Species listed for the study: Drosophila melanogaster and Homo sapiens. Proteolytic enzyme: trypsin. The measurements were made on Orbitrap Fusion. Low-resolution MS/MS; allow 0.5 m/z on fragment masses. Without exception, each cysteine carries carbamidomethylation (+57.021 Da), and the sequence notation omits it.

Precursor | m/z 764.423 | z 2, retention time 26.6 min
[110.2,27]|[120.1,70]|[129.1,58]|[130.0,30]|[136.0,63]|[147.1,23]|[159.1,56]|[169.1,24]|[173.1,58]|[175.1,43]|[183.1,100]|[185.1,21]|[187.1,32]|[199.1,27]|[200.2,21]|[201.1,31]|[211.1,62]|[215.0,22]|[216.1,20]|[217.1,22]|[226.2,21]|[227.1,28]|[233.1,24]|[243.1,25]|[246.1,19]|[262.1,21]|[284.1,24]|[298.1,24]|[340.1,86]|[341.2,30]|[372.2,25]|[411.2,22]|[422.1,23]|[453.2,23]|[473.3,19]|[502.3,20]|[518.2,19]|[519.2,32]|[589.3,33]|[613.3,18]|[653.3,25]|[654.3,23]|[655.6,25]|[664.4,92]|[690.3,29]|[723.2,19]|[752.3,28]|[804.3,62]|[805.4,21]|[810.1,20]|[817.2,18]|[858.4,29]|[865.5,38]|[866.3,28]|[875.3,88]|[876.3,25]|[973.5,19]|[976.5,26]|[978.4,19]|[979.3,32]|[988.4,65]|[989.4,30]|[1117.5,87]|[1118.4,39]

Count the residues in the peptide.
It contains 14 residues.

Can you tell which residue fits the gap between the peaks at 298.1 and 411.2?
A difference of 113.1 is observed; it matches leucine or isoleucine (L/I), residue mass 113.1.

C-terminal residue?
R, that is, arginine.

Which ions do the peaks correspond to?
175.1: y_1 +R
589.3: y_5
690.3: y_6 +T
804.3: y_7 +N
875.3: y_8 +A
988.4: y_9 +I
1117.5: y_10 +E
664.4: y_12(2+) +PI
201.1: b_2 +SL
298.1: b_3 +P
411.2: b_4 +I
653.3: b_6 +EI
858.4: y_8-NH3
183.1: b_2-H2O
173.1: a_2
805.4: y_7 iso1
876.3: y_8 iso1
989.4: y_9 iso1
1118.4: y_10 iso1

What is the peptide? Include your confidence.
1. SLPIEIANTTLAER - 99%